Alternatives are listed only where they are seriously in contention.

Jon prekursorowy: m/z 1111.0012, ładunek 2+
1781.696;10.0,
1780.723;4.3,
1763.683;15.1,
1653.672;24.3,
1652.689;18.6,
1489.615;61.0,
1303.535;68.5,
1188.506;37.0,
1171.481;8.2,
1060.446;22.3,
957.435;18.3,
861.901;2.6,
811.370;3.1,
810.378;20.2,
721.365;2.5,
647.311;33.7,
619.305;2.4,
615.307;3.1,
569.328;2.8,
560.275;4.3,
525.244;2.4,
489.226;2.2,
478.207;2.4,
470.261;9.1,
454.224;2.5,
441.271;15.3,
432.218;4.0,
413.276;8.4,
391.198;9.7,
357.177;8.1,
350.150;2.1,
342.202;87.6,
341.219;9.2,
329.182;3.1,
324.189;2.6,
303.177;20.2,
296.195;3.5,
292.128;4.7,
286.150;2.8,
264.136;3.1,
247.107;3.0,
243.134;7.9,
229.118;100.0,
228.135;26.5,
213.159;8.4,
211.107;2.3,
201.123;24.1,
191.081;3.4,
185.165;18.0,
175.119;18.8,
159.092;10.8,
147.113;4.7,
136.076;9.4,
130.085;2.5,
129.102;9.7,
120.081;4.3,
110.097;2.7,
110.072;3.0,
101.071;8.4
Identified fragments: 101.07 imm Q; 120.08 imm F; 136.08 imm Y; 159.09 imm W; 175.12 y1; 185.17 int(LV-CO); 201.12 a2; 211.11 b2-H2O; 213.16 int(LV); 228.14 int(VQ); 229.12 b2; 243.13 int(EL); 264.14 int(QY-CO); 286.15 y2-NH3; 292.13 int(QY); 303.18 y2; 324.19 b3-H2O; 341.22 int(LVQ); 342.20 b3; 350.15 int(YW); 391.20 int(VQY); 413.28 a4; 432.22 y3; 441.27 b4; 470.26 int(ELVQ); 478.21 int(QYW); 560.28 y4; 569.33 b5; 647.31 y5; 810.38 y6; 957.44 y7; 1060.45 y8; 1171.48 y9-NH3; 1188.51 y9; 1303.54 y10; 1489.62 y11; 1652.69 y12; 1763.68 y13-NH3; 1780.72 y13
Peptide matches:
#1 VELVQYWDQCFYSQEQR (0.99)
Modified residues: none
Elemental formula: C100H141N25O31S
Calculated monoisotopic mass: 2219.9946 Da
Error: -3.0 ppm
Explained intensity: 88%
Bond coverage: 15 of 16
Protein match: Protein regulator of cytokinesis 1 (PRC1, O43663)
Precursor neutral mass: 2219.988 Da
Residues whose order the peaks leave open: V1-E2

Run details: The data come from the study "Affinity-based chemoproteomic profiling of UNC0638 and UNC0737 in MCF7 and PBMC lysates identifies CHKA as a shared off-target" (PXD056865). Sampled organism(s): Homo sapiens. Enzymatic digestion was performed using trypsin. The measurements were made on Q Exactive. Charge deconvolution was applied to those fragments whose charge was readable.